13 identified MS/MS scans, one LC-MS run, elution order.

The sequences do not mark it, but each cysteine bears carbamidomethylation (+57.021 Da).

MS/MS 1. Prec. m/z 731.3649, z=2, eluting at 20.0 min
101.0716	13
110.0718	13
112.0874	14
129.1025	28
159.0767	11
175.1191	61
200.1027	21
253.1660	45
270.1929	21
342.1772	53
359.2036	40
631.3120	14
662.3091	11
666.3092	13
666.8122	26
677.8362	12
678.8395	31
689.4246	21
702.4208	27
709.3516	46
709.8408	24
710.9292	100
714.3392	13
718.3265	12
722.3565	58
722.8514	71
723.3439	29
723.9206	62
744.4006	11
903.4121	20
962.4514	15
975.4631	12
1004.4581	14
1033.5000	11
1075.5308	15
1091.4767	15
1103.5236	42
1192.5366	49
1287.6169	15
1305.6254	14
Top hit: IRTSTGQCAQPSR - 99%
Calculated mass: 1460.7154 Da; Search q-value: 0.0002; From protein: Urokinase-type plasminogen activator (Plau, P06869)
Fragment matches: 722.85 parent-NH3++, 175.12 y1, 722.36 parent-H2O++, 342.18 y3-NH3, 1192.54 y11, 253.17 b2-NH3, 1103.52 b10, 359.20 y3, 270.19 b2, 200.10 internal AQ, 903.41 y8, 1287.62 b12, 1091.48 y10, 1075.53 a10, 1004.46 y9, 112.09 R-NH3 immonium, 666.31 y12-NH3++, 101.07 Q immonium, 975.46 b9, 718.33 y6, 159.08 internal TG, 744.40 b7

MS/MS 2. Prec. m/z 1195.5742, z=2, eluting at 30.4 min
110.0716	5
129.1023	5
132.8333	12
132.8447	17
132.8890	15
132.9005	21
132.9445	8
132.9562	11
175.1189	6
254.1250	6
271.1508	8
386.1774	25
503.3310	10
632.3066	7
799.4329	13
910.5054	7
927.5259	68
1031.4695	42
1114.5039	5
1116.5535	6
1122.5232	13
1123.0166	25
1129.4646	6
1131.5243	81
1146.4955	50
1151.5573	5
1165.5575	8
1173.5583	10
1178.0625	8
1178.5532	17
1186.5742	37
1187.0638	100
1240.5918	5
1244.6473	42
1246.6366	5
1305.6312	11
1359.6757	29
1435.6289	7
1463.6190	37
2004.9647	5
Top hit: NRDFVHFDDTSEPPTETVRK - 90%
Calculated mass: 2389.1299 Da; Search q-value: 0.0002; From protein: Alpha-2-macroglobulin (A2M, Q7SIH1)
Fragment matches: 1187.06 parent-NH3++, 927.53 y8, 1146.50 b9, 1244.65 y11, 1031.47 b8, 1463.62 b12, 1186.57 parent-H2O++, 1359.68 y12, 1123.02 b19++ isotope, 386.18 b3, 1122.52 b19++, 503.33 y4, 271.15 b2, 910.51 y8-NH3, 1435.63 a12, 254.13 b2-NH3, 1129.46 b9-NH3, 2004.96 y17, 110.07 H immonium, 129.10 y1-H2O

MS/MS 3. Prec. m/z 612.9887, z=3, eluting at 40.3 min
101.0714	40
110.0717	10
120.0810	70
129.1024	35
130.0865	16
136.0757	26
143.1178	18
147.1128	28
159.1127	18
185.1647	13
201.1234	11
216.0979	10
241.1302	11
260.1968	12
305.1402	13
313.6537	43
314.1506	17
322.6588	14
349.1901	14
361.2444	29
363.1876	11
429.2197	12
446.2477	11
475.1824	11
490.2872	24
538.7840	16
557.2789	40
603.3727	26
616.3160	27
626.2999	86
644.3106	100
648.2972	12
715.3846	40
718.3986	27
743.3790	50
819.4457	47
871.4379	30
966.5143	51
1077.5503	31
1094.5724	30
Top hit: TRGGGQSVQFTDIETLK - 99%
Calculated mass: 1835.9377 Da; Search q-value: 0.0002
Fragment matches: 644.31 b7, 626.30 b7-H2O, 120.08 F immonium, 966.51 y8, 743.38 b8, 819.45 y7, 313.65 b7-H2O++, 715.38 a8, 557.28 b6, 101.07 Q immonium, 129.10 y1-H2O, 1077.55 y9-NH3, 871.44 b9, 1094.57 y9, 361.24 y3, 147.11 y1, 718.40 y6, 616.32 a7, 603.37 y5, 490.29 y4, 538.78 y9-H2O++, 130.09 y1-NH3, 322.66 b7++, 260.20 y2, 429.22 b5, 363.19 b8-H2O++, 241.13 b2-NH3, 216.10 internal QS

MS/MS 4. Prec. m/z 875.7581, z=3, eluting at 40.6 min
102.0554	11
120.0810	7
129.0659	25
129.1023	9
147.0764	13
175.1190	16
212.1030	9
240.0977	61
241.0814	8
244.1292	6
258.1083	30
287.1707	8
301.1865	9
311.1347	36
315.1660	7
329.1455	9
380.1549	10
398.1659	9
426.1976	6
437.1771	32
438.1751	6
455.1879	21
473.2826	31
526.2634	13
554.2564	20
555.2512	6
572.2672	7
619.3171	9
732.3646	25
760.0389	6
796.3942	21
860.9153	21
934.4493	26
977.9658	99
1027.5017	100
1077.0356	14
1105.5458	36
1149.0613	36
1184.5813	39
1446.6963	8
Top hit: EQASGVVSFEQPEYSVSRGDQVAR - 99%
Calculated mass: 2624.2467 Da; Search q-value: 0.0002; From protein: Integrin beta-4 (Itgb4, A2A863)
Fragment matches: 1027.50 y18++, 977.97 y17++, 240.10 b2-H2O, 1184.58 y22++, 1149.06 y21++, 311.13 b3-H2O, 1105.55 y20++, 473.28 y4, 258.11 b2, 934.45 y16++, 732.36 y13++, 796.39 y14++, 455.19 b5-H2O, 860.92 y15++, 554.26 b6-H2O, 175.12 y1, 1077.04 y19++, 102.06 a1, 329.15 b3, 619.32 y11++, 398.17 b4-H2O, 241.08 b2-NH3, 1446.70 y13-NH3, 315.17 internal ASGV, 572.27 b6, 120.08 F immonium, 244.13 internal SGV

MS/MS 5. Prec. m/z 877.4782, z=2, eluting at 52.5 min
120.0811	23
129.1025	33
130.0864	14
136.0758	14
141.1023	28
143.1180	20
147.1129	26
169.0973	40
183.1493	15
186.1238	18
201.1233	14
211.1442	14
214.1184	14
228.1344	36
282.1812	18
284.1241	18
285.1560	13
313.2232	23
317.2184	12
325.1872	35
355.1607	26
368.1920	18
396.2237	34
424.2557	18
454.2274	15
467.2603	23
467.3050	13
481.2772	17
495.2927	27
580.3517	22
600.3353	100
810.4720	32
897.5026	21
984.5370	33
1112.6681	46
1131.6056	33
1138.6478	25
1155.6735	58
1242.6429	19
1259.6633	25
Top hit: APLNVQFSSPLPGEAVK - 99%
Calculated mass: 1752.9410 Da; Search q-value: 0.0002; From protein: Filamin-B (Flnb, Q80X90)
Fragment matches: 600.34 y6, 169.10 b2, 228.13 internal LN, 325.19 internal PLN, 396.22 b4, 1131.61 y11, 129.10 y1-H2O, 984.54 y10, 810.47 y8, 141.10 a2, 495.29 b5, 147.11 y1, 355.16 internal PGEA, 1259.66 y12, 120.08 F immonium, 897.50 y9, 1242.64 y12-NH3, 284.12 internal PGE, 282.18 b3, 424.26 internal PLNV, 186.12 internal NV-CO, 183.15 internal PL-CO, 454.23 internal PGEAV, 214.12 internal NV, 211.14 internal PL, 130.09 y1-NH3, 317.22 y3

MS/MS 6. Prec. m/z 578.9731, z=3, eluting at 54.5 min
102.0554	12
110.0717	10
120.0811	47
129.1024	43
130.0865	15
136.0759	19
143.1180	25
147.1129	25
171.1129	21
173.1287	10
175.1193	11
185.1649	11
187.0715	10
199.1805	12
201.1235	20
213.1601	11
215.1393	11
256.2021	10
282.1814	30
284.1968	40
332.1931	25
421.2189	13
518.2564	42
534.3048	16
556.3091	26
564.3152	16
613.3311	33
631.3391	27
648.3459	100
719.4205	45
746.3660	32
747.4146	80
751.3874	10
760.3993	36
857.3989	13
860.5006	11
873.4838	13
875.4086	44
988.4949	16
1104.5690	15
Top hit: RYTLNVLEDLGEGQK - 99%
Calculated mass: 1733.8948 Da; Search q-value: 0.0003; From protein: Plastin-3 (Pls3, Q99K51)
Fragment matches: 648.35 b5, 747.41 b6, 719.42 a6, 875.41 y8, 129.10 y1-H2O, 518.26 y5, 613.33 y6-H2O, 746.37 y7, 631.34 y6, 147.11 y1, 332.19 y3, 136.08 Y immonium, 534.30 b4, 988.49 y9, 130.09 y1-NH3, 1104.57 b9, 857.40 y8-H2O, 421.22 b3, 102.06 E immonium, 185.16 internal VL-CO, 213.16 internal VL, 860.50 b7, 215.14 internal TL, 187.07 internal GE
Probable second peptide in the scan: GILLFGPPGTGK, charge 2, m/z 578.84; its peaks: 171.11 b2, 284.20 b3, 556.31 y6, 760.40 y8, 873.48 y9

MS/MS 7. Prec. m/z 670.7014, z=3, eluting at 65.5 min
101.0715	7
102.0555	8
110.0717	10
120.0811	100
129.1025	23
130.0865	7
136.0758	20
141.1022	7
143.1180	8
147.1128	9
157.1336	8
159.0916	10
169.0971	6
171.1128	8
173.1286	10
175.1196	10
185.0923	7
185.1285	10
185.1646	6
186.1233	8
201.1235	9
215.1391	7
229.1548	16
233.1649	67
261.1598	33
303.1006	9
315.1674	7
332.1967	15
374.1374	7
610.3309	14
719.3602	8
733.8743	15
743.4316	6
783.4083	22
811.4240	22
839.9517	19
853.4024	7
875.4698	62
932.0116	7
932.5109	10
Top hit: FLALVCILREESFERK - 90%
Calculated mass: 2009.0768 Da; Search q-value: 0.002
Fragment matches: 120.08 F immonium, 233.16 a2, 875.47 y14++, 261.16 b2, 129.10 y1-H2O, 783.41 y12++, 839.95 y13++, 733.87 y11++, 332.20 b3, 185.13 internal LA, 932.51 y15++ isotope, 147.11 y1, 102.06 E immonium, 157.13 internal LA-CO, 130.09 y1-NH3, 932.01 y15++

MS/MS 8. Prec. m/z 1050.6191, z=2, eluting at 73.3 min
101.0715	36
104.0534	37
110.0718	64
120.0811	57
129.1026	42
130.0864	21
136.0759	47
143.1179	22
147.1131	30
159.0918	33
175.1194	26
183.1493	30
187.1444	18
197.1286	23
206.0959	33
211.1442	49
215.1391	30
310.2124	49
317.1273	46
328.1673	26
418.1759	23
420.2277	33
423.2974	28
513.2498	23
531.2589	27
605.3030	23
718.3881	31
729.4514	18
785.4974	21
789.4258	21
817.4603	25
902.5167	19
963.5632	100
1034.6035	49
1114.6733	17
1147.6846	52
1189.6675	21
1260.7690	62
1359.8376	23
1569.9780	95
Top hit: LTMGQPLVILAPHAVEALVK - 90%
Calculated mass: 2099.2177 Da; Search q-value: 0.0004
Fragment matches: 963.56 y9, 1569.98 y15, 110.07 H immonium, 1260.77 y12, 1147.68 y11, 310.21 internal PLV, 1034.60 y10, 211.14 internal PL, 317.13 internal MGQ, 129.10 y1-H2O, 104.05 M immonium, 101.07 Q immonium, 183.15 internal PL-CO, 215.14 b2, 147.11 y1, 423.30 internal PLVI, 531.26 b5, 328.17 b3-H2O, 1359.84 y13, 605.30 internal PHAVEA, 513.25 b5-H2O, 418.18 internal TMGQ, 197.13 b2-H2O, 785.50 y15++, 130.09 y1-NH3, 187.14 a2, 729.45 y7

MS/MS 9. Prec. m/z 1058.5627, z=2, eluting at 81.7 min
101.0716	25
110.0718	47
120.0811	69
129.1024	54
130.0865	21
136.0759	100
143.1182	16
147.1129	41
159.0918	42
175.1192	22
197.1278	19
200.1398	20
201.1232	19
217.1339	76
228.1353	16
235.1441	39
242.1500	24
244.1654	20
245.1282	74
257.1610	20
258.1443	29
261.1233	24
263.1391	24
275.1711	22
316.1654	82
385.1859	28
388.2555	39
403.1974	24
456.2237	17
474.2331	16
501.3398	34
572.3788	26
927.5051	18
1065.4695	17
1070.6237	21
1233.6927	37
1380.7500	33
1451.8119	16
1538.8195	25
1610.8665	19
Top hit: VYPFASAFYQQELALLQK - 99%
Calculated mass: 2115.1041 Da; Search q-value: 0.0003; From protein: IQ motif containing GTPase activating protein 3 (Iqgap3, F8VQ29)
Fragment matches: 136.08 Y immonium, 316.17 internal PFA, 245.13 b2-H2O, 120.08 F immonium, 129.10 y1-H2O, 147.11 y1, 235.14 a2, 388.26 y3, 1233.69 y10, 501.34 y4, 1380.75 y11, 258.14 y2-NH3, 572.38 y5, 1538.82 y13, 101.07 Q immonium, 242.15 internal LQ, 263.14 b2, 261.12 internal YP, 403.20 internal PFAS, 275.17 y2, 130.09 y1-NH3, 1070.62 y9, 257.16 y2-H2O, 927.51 y16++, 474.23 internal PFASA

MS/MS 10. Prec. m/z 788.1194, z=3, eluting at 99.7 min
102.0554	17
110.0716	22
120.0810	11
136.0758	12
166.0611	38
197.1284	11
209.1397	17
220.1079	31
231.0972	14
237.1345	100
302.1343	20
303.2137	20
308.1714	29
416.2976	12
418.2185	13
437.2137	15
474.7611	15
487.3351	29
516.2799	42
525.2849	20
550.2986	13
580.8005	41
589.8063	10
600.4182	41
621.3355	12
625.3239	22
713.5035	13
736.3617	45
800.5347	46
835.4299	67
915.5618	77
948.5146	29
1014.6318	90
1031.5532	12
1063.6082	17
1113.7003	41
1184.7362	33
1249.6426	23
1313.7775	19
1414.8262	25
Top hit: VHAELADVLTEAVVDSILAIRK - 99%
Calculated mass: 2361.3268 Da; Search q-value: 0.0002; From protein: T-complex protein 1 subunit zeta (Cct6a, P80317)
Fragment matches: 237.13 b2, 1014.63 y9, 915.56 y8, 835.43 b8, 800.53 y7, 736.36 b7, 516.28 b10-H2O++, 600.42 y5, 1113.70 y10, 580.80 b11-H2O++, 1184.74 y11, 948.51 b9, 308.17 b3, 487.34 y4, 1414.83 y13, 1249.64 b12, 110.07 H immonium, 625.32 b12++, 303.21 y2, 302.13 internal TEA, 525.28 b10++, 1313.78 y12, 102.06 E immonium, 209.14 a2, 1063.61 y20++, 474.76 b9++, 437.21 b4, 231.10 internal TE, 418.22 b8++, 713.50 y6, 550.30 b5, 621.34 b6, 416.30 y3, 1031.55 b10-H2O, 589.81 b11++

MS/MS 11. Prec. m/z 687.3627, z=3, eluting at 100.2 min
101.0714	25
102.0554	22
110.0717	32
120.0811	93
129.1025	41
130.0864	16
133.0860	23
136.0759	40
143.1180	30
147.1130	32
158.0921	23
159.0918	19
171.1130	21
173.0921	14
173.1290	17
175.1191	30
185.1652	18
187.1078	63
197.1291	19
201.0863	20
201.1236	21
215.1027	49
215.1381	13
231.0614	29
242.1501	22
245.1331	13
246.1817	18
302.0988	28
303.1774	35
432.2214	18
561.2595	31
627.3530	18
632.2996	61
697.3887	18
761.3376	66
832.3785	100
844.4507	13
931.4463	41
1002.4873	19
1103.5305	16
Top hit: DVLQQLFLTAVAEAEEQR - 99%
Calculated mass: 2059.0586 Da; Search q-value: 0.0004; From protein: Zinc-regulated GTPase metalloprotein activator 1 (Zng1, Q8VEH6)
Fragment matches: 832.38 y7, 120.08 F immonium, 761.34 y6, 187.11 a2, 632.30 y5, 215.10 b2, 931.45 y8, 303.18 y2, 561.26 y4, 175.12 y1, 143.12 internal AV-CO, 101.07 Q immonium, 158.09 y1-NH3, 242.15 internal LQ, 102.06 E immonium, 171.11 internal AV, 201.09 internal AE, 1002.49 y9, 197.13 internal LT-H2O, 432.22 y3, 697.39 b6, 1103.53 y10, 173.09 internal TA, 215.14 internal LT, 844.45 b7

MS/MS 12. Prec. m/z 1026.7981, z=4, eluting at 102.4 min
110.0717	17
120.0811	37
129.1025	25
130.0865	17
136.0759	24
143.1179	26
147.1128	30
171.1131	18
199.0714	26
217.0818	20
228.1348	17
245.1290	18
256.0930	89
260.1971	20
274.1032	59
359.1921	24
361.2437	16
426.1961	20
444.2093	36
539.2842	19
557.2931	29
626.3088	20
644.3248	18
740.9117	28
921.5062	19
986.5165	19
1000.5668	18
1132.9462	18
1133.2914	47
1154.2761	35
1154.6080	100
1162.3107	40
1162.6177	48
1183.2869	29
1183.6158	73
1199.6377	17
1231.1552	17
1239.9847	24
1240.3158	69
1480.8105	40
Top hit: DTGLGLSPTASLRVFQPFFVELTM[Oxidation]PYSVIRGEAFTLK - 90%
Calculated mass: 4103.1442 Da; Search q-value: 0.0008; From protein: Alpha-2-macroglobulin (A2M, Q7SIH1)
Fragment matches: 1154.61 y30+++ isotope, 256.09 b3-H2O, 1183.62 y31+++ isotope, 1240.32 y33+++ isotope, 274.10 b3, 1480.81 y13, 120.08 F immonium, 444.21 b5, 1154.28 y30+++, 147.11 y1, 1183.29 y31+++, 557.29 b6, 740.91 y13++, 199.07 b2-H2O, 143.12 internal GL-CO, 129.10 y1-H2O, 1239.98 y33+++, 136.08 Y immonium, 217.08 b2, 626.31 b7-H2O, 426.20 b5-H2O, 260.20 y2, 539.28 b6-H2O, 921.51 y8, 644.32 b7, 245.13 internal PF, 171.11 internal GL, 228.13 internal GLG, 130.09 y1-NH3, 1231.16 y21++, 361.24 y3

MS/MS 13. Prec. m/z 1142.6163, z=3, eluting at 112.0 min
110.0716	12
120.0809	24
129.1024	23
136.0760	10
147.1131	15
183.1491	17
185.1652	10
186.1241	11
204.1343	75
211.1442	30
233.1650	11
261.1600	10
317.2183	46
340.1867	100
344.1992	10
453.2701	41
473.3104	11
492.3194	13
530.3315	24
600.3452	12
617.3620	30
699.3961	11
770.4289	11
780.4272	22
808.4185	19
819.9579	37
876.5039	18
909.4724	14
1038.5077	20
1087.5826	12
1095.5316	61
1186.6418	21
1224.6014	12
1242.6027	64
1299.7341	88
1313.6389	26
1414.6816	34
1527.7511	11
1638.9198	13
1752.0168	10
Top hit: VIEESIHPPAILPLEIFITAFGEEYSGGVIGK - 99%
Calculated mass: 3424.8170 Da; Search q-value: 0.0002; From protein: FAT atypical cadherin 1 (Fat1, A0A1L1SQU7)
Fragment matches: 340.19 internal PLE, 1299.73 b12, 204.13 y2, 1242.60 y12, 1095.53 y11, 317.22 y3, 453.27 internal LPLE, 819.96 b15++, 1414.68 y14, 211.14 internal LP, 617.36 y7, 1313.64 y13, 530.33 y6, 120.08 F immonium, 129.10 y1-H2O, 780.43 y8, 1186.64 b11, 1038.51 y10, 808.42 b7, 876.50 b16++, 183.15 internal LP-CO, 147.11 y1, 909.47 y9, 492.32 internal PPAIL, 1638.92 b15, 600.35 y7-NH3, 110.07 H immonium, 1224.60 y12-H2O, 1527.75 y15, 186.12 y2-H2O, 233.17 internal IF-CO, 473.31 y5, 261.16 internal IF, 136.08 Y immonium, 185.17 a2, 1752.02 b16

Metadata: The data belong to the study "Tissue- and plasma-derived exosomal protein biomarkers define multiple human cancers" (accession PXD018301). Organisms in this study: Homo sapiens and Mus musculus. Sample details: strain: 4T1 (breast cancer cell line); material: exosomes from cell culture supernatant; extract: sequential ultracentrifugation, tryptic digest. The peptides result from digestion with trypsin. Method used for fragmentation: HCD.